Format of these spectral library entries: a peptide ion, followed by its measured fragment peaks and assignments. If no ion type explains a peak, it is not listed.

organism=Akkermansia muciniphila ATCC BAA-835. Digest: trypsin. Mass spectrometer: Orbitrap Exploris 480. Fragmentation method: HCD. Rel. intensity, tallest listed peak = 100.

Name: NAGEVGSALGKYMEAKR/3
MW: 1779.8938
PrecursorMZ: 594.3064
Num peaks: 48
102.055 4 imm. E
104.053 2 imm. M
129.066 2 int. AG
136.076 3 imm. Y
141.066 14 int. SA-H2O
158.092 51 a2
159.076 5 int. SA
169.061 3 b2-NH3
175.119 19 y1
186.087 36 b2
187.072 5 int. GE
198.087 4 int. GSA-H2O
216.098 2 int. GSA
226.083 4 b3-NH3
243.110 6 b3
258.109 4 int. AGE
286.141 3 int. GEV
315.166 2 int. VGSA
329.183 3 int. EAK
344.157 3 a4
355.122 5 b4-NH3
372.151 10 b4
374.250 7 y3
463.250 2 y7^2+
491.761 8 y8^2+
503.294 6 y4
548.302 10 y9^2+
583.820 8 y10^2+
588.301 2 parent-H2O^3+
588.626 3 parent-NH3^3+
627.335 13 y11^2+
634.336 12 y5
646.844 4 y12-H2O^2+
655.848 68 y12^2+
696.379 4 y13-H2O^2+
705.382 52 y13^2+
760.898 6 y14-H2O^2+
769.904 15 y14^2+
789.412 9 y15-H2O^2+
797.398 25 y6
798.414 100 y15^2+
833.934 15 y16^2+
925.495 9 y7
982.514 37 y8
1095.595 14 y9
1166.636 7 y10
1253.672 3 y11
1310.690 9 y12
Reliability: 99%

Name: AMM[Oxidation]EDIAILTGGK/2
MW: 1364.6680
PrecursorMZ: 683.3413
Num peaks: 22
102.055 10 imm. E
104.053 9 imm. M
129.102 100 y1-H2O
147.113 10 y1
175.090 30 a2
186.125 9 y2-H2O
203.085 17 b2
204.134 11 y2
261.156 20 y3
350.119 16 b3
362.202 35 y4
475.289 39 y5
550.306 17 y11-CH4SO^2+
582.305 17 y11^2+
588.372 26 y6
594.186 8 b5
651.342 23 parent-CH4SO^2+
659.410 54 y7
772.504 25 y8
887.526 40 y9
1016.562 53 y10
1163.603 24 y11
Reliability: 99%